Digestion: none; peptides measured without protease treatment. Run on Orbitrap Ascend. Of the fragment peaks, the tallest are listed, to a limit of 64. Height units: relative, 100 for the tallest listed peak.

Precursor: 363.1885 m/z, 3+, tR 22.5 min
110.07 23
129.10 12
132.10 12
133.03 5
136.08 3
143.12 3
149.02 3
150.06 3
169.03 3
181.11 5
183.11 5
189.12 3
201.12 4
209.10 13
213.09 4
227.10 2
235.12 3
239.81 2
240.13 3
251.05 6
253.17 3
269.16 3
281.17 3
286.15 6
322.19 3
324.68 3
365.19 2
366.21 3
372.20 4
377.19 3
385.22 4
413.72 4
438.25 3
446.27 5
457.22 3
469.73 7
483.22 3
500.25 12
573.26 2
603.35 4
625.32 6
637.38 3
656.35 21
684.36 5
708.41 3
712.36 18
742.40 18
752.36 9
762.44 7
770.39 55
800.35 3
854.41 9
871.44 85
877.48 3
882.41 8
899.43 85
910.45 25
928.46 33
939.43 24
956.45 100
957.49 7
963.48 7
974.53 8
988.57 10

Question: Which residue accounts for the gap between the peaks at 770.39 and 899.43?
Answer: The distance between the peaks is 129.04, which fits the residue mass of glutamate (E), 129.04.

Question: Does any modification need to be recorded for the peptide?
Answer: Modifications to report: none.

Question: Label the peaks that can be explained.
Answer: y1 +L (132.10), y2 +G (189.12), y6+++ (235.12), b2 +RE (286.15), b3 +V (385.22), b4 +D (500.25), b5 +R (656.35), b6 +N (770.39), b7 +E (899.43), b8 +G (956.45), b4-NH3 (483.22), b6-NH3++ (377.19), b7-NH3 (882.41), b8-NH3 (939.43), b8-H2O++ (469.73), a6 (742.40), a7 (871.44), a8 (928.46), int(RNEG) (457.22)

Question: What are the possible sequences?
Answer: {"REVDRNEGL": "confident, 99%"}